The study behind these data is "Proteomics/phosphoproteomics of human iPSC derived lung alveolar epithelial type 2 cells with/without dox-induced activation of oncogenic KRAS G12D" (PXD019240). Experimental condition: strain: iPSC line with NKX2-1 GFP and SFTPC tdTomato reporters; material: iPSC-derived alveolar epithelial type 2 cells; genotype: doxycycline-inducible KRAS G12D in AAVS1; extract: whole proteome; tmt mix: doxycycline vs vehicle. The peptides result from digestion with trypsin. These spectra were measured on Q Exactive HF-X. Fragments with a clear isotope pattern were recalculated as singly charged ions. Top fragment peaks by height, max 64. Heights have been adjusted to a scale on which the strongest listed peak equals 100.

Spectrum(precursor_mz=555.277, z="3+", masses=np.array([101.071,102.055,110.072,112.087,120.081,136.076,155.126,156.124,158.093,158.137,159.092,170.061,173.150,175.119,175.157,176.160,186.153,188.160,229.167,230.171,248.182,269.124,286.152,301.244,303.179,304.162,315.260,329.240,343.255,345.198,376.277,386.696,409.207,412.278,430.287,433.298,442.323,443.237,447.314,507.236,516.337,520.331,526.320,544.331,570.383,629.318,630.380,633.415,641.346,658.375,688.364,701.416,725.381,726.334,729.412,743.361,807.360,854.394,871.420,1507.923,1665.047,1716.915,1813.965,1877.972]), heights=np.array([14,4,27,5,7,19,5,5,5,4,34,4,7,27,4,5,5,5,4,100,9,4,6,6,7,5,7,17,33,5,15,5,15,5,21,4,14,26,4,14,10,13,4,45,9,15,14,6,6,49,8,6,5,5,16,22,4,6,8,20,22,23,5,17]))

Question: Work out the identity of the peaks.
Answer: 175.119 = y1 +R; 303.179 = y2 +Q; 507.236 = y4 +GM(ox); 807.360 = y6 +NW; 343.255 = b1 +(tmt)-L; 430.287 = b2 +S; 544.331 = b3 +N; 658.375 = b4 +N; 729.412 = b5 +A; 158.093 = y1-NH3; 286.152 = y2-NH3; 443.237 = y4-CH4SO; 629.318 = y5-CH4SO; 743.361 = y6-CH4SO; 871.420 = y7-CH4SO; 412.278 = b2-H2O; 526.320 = b3-H2O; 641.346 = b4-NH3; 315.260 = a1; 516.337 = a3; 630.380 = a4; 701.416 = a5; 101.071 = imm Q; 112.087 = imm R-NH3; 159.092 = imm W; 230.171 = intact tag

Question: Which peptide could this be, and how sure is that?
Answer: (tmt)-LSNNAQNWGM(ox)QR
Conf.: confident, 99%

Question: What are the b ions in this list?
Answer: b1, b2, b3, b4 and b5.